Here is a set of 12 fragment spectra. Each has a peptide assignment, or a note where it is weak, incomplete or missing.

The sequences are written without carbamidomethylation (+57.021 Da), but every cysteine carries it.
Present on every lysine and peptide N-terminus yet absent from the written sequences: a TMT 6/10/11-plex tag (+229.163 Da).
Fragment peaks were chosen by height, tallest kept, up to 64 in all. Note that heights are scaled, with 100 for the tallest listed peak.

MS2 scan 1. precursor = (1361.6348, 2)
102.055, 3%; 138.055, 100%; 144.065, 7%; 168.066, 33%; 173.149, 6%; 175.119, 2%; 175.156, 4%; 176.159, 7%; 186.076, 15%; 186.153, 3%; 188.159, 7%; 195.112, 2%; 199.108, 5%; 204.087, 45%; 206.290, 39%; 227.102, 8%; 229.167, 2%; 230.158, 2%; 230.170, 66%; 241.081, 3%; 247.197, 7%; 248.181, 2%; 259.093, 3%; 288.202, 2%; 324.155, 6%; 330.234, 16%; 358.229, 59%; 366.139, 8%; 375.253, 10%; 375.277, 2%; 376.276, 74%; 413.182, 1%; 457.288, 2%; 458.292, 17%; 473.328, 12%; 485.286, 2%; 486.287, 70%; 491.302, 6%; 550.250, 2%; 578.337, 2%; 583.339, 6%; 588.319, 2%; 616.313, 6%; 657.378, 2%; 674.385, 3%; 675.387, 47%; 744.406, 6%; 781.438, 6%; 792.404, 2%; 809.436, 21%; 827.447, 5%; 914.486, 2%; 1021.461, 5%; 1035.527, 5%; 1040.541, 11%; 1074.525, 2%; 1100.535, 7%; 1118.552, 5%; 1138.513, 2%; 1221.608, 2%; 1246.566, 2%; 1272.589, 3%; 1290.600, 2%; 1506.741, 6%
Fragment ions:
y1	376.276
y2	491.302
y3	578.337
y4	675.387
b1	358.229
b2	486.287
b3	583.339
b5	809.436
b7	1035.527
b8	1221.608
b11	1506.741
y4-18	657.378
y5-98	744.406
y9-98	1118.552
y11-98	1290.600
b5-17	792.404
a1	330.234
a2	458.292
a5	781.438
PP internal	195.112
PE-28 internal	199.108
PE internal	227.102
PPE internal	324.155
PEW internal	413.182
PPEPE internal	550.250
imm E	102.055
cleaved tag	230.170
Top hit: QQPPEPEWIGDGESTS(ph)PSDK, 95%
Mods: phosphorylation on S16
Elemental formula: C109[13C]8H179N26[15N]2O44P
Intensity explained: 54%
Bond coverage: 11 of 19
Measured neutral mass: 2721.255 Da

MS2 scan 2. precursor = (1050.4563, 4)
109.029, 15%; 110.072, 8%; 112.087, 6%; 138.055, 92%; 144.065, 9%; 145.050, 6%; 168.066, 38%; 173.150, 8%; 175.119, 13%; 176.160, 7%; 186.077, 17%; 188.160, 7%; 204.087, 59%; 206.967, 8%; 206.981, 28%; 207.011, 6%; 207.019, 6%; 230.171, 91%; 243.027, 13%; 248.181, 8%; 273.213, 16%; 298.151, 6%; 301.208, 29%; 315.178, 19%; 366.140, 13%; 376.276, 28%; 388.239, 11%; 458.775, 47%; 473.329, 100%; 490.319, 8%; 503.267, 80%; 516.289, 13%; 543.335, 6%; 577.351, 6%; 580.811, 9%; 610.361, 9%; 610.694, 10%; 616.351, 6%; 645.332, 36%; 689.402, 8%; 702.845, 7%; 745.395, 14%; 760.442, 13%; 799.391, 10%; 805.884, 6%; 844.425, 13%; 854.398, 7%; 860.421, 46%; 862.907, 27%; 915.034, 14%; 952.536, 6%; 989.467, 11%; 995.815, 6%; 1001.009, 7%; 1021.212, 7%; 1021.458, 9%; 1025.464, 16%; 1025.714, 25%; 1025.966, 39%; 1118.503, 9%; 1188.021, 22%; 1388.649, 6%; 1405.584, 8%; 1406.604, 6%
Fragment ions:
y1	376.276
y2	473.329
y4	689.402
y5	760.442
y6(2+)	458.775
y7(2+)	516.289
y8(2+)	580.811
y9(2+)	645.332
y10(2+)	702.845
b1	301.208
b2	388.239
b3	503.267
b4	616.351
b5	745.395
b6	860.421
b7	989.467
b8	1118.503
b20(2+)	1188.021
y12-98(2+)	805.884
y13-98(2+)	862.907
a1	273.213
prec-98(4+)	1025.464
RAS internal	315.178
imm H	110.072
imm R-17	112.087
cleaved tag	230.171
prec-98(4+) 13C	1025.714
prec-98(4+) 13C2	1025.966
Top hit: ASDLEDEESAARGPSQEEEDNHS(ph)DEEDRASEPK as its M+2 isotope, 90%
Mods: phosphorylation on S23
Elemental formula: C159[13C]8H261N46[15N]2O76P
Intensity explained: 60%
Bond coverage: 18 of 32
Measured neutral mass: 4197.796 Da (M+2 peak)

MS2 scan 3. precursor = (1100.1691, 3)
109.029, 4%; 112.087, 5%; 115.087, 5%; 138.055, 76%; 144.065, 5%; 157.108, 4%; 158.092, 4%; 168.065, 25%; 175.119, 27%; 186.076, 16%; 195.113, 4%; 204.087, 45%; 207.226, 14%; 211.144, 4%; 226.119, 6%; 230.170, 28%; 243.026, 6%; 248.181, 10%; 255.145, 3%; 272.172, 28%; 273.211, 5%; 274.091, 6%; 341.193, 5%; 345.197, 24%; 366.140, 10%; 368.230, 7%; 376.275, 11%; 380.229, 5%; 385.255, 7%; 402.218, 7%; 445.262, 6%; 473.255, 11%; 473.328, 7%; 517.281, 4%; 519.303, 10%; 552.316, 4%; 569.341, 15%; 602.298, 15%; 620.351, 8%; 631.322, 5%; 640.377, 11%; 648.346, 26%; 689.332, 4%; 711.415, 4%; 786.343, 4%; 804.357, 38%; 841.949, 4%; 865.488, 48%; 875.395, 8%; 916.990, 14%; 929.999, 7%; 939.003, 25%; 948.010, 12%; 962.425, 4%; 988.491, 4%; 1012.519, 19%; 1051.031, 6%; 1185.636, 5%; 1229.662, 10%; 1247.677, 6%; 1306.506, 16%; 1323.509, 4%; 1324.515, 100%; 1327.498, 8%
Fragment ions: none
Top hit: not identified
Measured neutral mass: 3297.485 Da

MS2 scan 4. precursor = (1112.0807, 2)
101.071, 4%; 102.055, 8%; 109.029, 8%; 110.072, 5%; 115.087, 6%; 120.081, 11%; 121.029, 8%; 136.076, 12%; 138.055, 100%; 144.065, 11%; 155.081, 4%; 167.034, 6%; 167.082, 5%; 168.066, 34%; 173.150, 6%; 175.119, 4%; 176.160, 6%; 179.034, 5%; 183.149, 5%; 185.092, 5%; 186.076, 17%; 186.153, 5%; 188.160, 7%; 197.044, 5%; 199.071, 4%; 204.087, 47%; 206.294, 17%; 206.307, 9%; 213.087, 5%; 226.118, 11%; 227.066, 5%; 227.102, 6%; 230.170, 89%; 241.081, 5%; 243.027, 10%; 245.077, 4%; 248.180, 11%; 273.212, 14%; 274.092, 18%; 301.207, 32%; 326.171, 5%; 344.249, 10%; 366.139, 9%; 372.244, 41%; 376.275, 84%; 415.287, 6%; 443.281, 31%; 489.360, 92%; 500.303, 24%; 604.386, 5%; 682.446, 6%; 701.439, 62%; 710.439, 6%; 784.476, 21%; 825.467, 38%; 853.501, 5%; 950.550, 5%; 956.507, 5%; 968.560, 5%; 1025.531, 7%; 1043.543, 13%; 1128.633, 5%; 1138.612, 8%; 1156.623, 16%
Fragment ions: none
Top hit: none found
Measured neutral mass: 2222.147 Da

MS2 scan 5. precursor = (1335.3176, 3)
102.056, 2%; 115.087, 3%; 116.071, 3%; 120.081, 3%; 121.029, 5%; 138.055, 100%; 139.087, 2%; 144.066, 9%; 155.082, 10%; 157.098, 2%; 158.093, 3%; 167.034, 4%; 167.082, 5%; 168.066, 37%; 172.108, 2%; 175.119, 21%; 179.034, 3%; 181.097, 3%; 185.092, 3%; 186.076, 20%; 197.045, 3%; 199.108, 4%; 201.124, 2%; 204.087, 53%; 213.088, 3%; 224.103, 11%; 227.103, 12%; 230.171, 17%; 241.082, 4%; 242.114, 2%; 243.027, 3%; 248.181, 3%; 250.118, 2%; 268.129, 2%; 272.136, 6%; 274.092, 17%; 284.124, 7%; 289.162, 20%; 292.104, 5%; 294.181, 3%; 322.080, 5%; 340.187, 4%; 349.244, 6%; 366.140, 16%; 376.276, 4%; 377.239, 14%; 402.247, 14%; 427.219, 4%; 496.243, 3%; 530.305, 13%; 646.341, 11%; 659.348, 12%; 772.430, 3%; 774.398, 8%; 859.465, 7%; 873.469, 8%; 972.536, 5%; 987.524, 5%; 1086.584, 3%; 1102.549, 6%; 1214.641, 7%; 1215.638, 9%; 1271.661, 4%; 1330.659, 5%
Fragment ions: none
Top hit: not identified
Measured neutral mass: 4002.931 Da

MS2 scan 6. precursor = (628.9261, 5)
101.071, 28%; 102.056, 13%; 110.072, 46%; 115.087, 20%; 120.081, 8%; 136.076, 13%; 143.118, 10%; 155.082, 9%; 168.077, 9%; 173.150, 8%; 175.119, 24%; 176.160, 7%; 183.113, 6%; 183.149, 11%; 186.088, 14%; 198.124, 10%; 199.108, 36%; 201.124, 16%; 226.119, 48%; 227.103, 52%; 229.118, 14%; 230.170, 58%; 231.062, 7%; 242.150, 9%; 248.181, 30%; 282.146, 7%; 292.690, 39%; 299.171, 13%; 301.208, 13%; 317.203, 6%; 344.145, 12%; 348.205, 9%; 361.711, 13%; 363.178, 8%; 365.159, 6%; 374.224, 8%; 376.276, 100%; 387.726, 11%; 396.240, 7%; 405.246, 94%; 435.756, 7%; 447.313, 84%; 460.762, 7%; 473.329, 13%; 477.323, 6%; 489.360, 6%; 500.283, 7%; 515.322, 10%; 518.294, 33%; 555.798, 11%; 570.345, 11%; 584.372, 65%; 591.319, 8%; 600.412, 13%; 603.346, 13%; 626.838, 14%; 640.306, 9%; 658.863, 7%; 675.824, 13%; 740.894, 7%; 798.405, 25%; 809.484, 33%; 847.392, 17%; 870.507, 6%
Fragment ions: none
Top hit: no confident match
Measured neutral mass: 3139.594 Da

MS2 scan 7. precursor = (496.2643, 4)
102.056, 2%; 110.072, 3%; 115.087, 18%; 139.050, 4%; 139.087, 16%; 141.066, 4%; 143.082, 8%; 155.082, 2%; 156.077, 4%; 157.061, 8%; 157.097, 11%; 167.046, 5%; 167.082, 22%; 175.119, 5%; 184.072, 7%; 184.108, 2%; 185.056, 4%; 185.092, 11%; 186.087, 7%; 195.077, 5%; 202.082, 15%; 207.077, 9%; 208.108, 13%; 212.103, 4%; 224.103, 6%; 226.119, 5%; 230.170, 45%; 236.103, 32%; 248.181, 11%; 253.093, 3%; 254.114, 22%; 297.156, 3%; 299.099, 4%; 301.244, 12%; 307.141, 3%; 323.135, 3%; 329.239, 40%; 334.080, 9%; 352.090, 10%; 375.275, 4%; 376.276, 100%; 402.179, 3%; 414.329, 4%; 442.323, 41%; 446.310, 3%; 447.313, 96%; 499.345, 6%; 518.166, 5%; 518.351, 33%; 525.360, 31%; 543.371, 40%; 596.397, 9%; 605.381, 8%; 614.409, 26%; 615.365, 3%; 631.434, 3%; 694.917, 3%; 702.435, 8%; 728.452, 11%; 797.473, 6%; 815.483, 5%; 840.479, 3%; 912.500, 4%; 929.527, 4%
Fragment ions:
y1	376.276
y2	447.313
y3	518.351
y4	605.381
y5	702.435
b1	329.239
b2	442.323
b3	543.371
b4	614.409
b5	728.452
b6	815.483
b7	929.527
b3-18	525.360
b4-18	596.397
b6-18	797.473
b7-17	912.500
a1	301.244
a2	414.329
AA-28 internal	115.087
AA internal	143.082
PS-28 internal	157.097
PS-18 internal	167.082
NS-18 internal	184.072
NP-28 internal	184.108
PS internal	185.092
AN internal	186.087
NS internal	202.082
NP internal	212.103
PSS(ph)-18 internal	334.080
PSS(ph) internal	352.090
cleaved tag	230.170
Top hit: VLTANSNPSS(ph)PSAAK, 65% / VLTANSNPS(ph)SPSAAK, 30%
Measured neutral mass: 1981.028 Da

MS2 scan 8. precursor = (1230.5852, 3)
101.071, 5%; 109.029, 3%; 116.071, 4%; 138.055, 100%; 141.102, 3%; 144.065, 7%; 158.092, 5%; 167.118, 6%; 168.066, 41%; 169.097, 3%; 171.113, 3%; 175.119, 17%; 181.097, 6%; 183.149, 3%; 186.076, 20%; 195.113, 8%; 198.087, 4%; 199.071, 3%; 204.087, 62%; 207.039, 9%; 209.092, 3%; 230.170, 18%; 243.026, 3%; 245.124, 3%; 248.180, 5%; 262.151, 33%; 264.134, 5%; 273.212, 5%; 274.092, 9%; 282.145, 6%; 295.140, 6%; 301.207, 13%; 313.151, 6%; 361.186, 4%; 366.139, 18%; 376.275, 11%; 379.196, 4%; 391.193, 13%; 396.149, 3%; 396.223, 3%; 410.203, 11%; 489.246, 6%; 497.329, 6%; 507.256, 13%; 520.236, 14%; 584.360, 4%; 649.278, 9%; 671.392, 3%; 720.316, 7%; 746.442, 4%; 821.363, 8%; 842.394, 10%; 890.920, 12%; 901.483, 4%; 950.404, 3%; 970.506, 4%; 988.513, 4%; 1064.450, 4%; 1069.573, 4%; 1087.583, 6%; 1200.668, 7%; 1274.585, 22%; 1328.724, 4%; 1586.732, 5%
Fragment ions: none
Top hit: not identified
Measured neutral mass: 3688.734 Da

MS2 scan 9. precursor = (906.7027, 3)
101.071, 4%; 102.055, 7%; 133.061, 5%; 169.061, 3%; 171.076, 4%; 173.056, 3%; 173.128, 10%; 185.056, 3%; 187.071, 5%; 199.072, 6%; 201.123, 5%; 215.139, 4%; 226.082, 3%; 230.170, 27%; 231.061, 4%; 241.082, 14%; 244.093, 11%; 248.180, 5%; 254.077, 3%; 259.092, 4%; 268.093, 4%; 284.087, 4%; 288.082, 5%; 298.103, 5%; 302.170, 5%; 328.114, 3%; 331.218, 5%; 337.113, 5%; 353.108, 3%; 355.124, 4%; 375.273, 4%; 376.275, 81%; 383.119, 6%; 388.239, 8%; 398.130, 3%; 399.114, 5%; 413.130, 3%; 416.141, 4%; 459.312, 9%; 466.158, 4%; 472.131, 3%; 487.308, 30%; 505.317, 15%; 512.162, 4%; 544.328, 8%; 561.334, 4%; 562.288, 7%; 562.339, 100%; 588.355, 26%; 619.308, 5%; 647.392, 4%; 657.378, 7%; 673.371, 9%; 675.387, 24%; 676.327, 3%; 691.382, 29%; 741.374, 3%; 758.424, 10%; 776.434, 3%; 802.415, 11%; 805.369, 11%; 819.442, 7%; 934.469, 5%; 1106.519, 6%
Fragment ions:
y1	376.275
y2	505.317
y3	562.339
y4	691.382
y5	819.442
y6	934.469
y8	1106.519
b1	331.218
b2	388.239
b3	487.308
b4	588.355
b5	675.387
b6	776.434
y3-18	544.328
y4-18	673.371
y5-17	802.415
b5-18	657.378
b6-18	758.424
a3	459.312
a5	647.392
EG-18 internal	169.061
GD internal	173.056
VT-28 internal	173.128
EG internal	187.071
VT internal	201.123
DD internal	231.061
EE-18 internal	241.082
DQ internal	244.093
EE internal	259.092
GDD internal	288.082
GDDQ internal	416.141
imm Q	101.071
imm E	102.055
cleaved tag	230.170
Top hit: TGVTSTS(ph)DS(ph)EEEGDDQEGEK, 85% / TGVTST(ph)S(ph)DSEEEGDDQEGEK, 5% / TGVTST(ph)SDS(ph)EEEGDDQEGEK, 5%
Mods: phosphorylation on S7 and phosphorylation on S9
Elemental formula: C96[13C]8H168N24[15N]2O54P2
Intensity explained: 79%
Bond coverage: 13 of 19
Measured neutral mass: 2717.086 Da

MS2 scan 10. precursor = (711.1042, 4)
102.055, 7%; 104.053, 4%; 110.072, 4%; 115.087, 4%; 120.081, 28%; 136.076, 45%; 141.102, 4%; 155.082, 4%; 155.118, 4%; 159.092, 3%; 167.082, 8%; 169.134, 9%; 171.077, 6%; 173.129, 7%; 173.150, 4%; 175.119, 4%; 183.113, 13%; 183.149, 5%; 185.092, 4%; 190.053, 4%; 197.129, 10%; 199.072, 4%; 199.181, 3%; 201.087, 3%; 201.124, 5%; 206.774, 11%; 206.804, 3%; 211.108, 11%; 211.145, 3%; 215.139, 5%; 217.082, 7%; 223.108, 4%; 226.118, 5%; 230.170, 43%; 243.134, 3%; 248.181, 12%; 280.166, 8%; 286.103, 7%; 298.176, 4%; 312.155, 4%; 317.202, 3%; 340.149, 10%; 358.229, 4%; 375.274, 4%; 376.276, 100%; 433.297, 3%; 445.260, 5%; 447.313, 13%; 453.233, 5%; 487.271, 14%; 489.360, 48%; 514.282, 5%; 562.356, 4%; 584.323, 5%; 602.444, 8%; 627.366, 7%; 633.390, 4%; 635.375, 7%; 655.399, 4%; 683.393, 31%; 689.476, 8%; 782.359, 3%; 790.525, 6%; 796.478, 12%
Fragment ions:
y1	376.276
y2	489.360
y3	602.444
y4	689.476
y5	790.525
b1	358.229
b2	487.271
b3	584.323
b4	683.393
b5	796.478
a4	655.399
PS-18 internal	167.082
PV-28 internal	169.134
SI-28 internal	173.129
SI-18 internal	183.113
PS internal	185.092
PV internal	197.129
TD-18 internal	199.072
SI internal	201.124
IT internal	215.139
TD internal	217.082
PSI-18 internal	280.166
PSI internal	298.176
imm E	102.055
imm Y	136.076
cleaved tag	230.170
Top hit: QEPVITDSYSGS(ph)T(ph)PSITSLIK, 15% / QEPVITDSYS(ph)GST(ph)PSITSLIK, 10% / QEPVITDS(ph)YSGST(ph)PSITSLIK, 10% / QEPVITDSYSGST(ph)PS(ph)ITSLIK, 10%
Measured neutral mass: 2840.388 Da

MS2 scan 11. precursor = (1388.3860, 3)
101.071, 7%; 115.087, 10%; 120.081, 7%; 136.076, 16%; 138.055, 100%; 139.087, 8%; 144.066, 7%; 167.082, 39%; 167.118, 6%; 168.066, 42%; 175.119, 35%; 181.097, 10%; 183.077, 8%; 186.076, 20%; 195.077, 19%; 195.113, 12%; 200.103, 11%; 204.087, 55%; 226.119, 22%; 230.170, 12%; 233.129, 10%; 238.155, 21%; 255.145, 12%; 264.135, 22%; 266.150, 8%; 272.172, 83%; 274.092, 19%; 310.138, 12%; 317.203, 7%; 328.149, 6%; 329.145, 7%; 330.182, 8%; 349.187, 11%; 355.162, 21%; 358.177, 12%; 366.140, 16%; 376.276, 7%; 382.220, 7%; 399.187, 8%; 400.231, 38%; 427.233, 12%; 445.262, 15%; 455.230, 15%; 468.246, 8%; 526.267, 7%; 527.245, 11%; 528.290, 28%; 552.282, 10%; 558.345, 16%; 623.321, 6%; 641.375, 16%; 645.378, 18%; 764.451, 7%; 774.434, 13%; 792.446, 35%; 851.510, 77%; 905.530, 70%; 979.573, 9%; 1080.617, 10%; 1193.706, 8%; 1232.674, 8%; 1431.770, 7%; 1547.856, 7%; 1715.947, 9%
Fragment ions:
y1	175.119
y2	272.172
y3	400.231
y4	528.290
y5	641.375
y7	851.510
y8	979.573
y9	1080.617
y10	1193.706
y13	1547.856
y13(2+)	774.434
y15	1715.947
b1	317.203
b2	445.262
b3	558.345
b4	645.378
b5	792.446
b6	905.530
b9	1232.674
b11	1431.770
y2-17	255.145
y3-18	382.220
a5	764.451
PP-28 internal	167.118
PP internal	195.113
AQ internal	200.103
PQ internal	226.119
PAP internal	266.150
PTE-18 internal	310.138
PTE internal	328.149
EAQ internal	329.145
PQE internal	355.162
PPY internal	358.177
PTEA internal	399.187
QAQV internal	427.233
PPPY internal	455.230
PQEL internal	468.246
PPYPA internal	526.267
PTEAQ internal	527.245
PPPPY internal	552.282
PPPYPA internal	623.321
imm Q	101.071
imm F	120.081
imm Y	136.076
cleaved tag	230.170
Top hit: SQLSFLPTEAQAQVS(ph)PPPPYPAPQELTQPLLQQPR, 95%
Mods: phosphorylation on S15
Elemental formula: C183[13C]4H294N46[15N]O58P
Intensity explained: 64%
Bond coverage: 19 of 34
Measured neutral mass: 4162.136 Da

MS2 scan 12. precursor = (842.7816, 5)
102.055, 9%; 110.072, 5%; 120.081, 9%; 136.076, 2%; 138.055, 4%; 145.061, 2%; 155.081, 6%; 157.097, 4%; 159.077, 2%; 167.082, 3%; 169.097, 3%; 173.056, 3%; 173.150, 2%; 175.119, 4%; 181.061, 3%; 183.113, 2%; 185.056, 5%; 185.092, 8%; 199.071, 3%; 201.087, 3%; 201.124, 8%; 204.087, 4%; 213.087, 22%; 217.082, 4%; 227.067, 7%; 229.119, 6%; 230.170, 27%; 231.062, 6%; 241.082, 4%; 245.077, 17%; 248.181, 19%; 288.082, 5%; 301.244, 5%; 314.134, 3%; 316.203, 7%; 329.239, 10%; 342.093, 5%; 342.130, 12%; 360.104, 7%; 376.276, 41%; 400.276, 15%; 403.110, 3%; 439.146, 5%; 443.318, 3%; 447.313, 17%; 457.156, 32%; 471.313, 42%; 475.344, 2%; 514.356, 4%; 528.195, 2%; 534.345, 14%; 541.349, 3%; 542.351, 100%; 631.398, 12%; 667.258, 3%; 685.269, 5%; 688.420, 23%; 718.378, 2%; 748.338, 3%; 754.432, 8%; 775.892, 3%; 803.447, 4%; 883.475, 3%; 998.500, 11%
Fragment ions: none
Top hit: no confident match
Measured neutral mass: 4208.872 Da

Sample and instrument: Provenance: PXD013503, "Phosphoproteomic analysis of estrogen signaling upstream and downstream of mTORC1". Species sampled: Homo sapiens. The study examines how estrogen signaling in breast cancer cells acts upstream and downstream of mTORC1 by comparing phosphoproteomes of cells treated with estrogen alone or with estrogen plus the mTOR inhibitor rapamycin. The samples were TMT-labelled and pooled, and each run holds all conditions mixed. Instrument for these spectra: Q Exactive.